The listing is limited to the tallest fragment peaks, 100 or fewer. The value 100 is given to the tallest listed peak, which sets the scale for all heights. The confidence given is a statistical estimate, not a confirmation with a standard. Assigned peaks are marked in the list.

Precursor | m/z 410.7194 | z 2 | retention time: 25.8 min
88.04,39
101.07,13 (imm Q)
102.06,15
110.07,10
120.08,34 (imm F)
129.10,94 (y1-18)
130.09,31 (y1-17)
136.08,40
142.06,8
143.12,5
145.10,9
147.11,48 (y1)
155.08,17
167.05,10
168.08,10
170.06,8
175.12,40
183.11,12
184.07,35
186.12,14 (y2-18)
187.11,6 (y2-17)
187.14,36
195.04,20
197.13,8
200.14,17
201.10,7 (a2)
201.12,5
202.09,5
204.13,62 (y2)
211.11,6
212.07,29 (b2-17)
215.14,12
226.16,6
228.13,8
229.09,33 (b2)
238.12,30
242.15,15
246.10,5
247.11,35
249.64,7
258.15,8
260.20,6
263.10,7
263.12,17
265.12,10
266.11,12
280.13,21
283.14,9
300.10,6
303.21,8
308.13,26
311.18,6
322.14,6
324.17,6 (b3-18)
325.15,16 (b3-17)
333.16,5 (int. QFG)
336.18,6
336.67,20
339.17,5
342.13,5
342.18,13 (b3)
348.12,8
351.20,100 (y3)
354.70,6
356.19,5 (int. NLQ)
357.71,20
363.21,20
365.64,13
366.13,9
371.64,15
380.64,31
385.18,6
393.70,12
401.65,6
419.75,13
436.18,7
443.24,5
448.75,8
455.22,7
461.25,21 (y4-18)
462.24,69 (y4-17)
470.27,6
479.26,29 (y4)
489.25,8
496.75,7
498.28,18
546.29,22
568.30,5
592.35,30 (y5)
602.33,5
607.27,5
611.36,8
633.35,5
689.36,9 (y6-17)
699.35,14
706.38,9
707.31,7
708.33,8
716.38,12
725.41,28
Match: NNLQFGK
Conf.: 0.99
Formula: C36H57N11O11 | Precursor error: +0.4 ppm | Intensity explained: 40% | Bonds covered: 5 of 6 | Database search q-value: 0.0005 | Observed mass: 819.424 Da | Stretches of unproven order: none

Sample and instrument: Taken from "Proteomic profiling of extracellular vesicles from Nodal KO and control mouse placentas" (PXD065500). Sample: Mus musculus. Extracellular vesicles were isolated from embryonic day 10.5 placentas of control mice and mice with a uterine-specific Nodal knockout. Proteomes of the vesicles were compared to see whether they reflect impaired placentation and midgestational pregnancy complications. Experimental condition: material: placental extracellular vesicles; time: embryonic day 10.5; extract: size exclusion chromatography EVs, gel band. Protein digestion was performed with trypsin. MS/MS acquired on Orbitrap Fusion.